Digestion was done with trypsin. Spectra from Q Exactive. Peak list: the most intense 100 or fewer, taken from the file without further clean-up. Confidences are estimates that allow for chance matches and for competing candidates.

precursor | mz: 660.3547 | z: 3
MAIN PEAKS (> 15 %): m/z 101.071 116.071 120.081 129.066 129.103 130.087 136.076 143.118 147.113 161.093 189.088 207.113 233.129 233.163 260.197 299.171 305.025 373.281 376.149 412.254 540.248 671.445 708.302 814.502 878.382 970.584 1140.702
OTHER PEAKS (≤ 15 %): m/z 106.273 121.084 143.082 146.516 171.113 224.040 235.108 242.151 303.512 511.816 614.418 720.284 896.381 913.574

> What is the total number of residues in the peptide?
Residues: 18.

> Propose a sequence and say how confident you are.
TSPYDFQGLGVE(me)GLQILK - good, 90%

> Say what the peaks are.
101.071  Imm-Q
120.081  Imm-F
121.084  Imm-F isotope
129.103  y1-18
130.087  y1-17
136.076  Imm-Y
143.118  internal-GL-28
147.113  y1
161.093  a2
171.113  internal-GL
189.088  b2
242.151  internal-LQ
260.197  y2
299.171  internal-QGL
373.281  y3
376.149  internal-PYD
412.254  internal-GLQI
614.418  y5
671.445  y6
708.302  internal-PYDFQG
814.502  y7
896.381  b8
913.574  y8
970.584  y9
1140.702  y11

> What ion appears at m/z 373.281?
The ion y3 accounts for m/z 373.281: the last 3 residues (ILK), charge 1+.

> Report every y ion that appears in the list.
y1, y2, y3, y5, y6, y7, y8, y9 and y11.

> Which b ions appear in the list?
b2 and b8.

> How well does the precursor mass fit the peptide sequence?
Since the calculated m/z is 660.3543, the error works out to +0.6 ppm.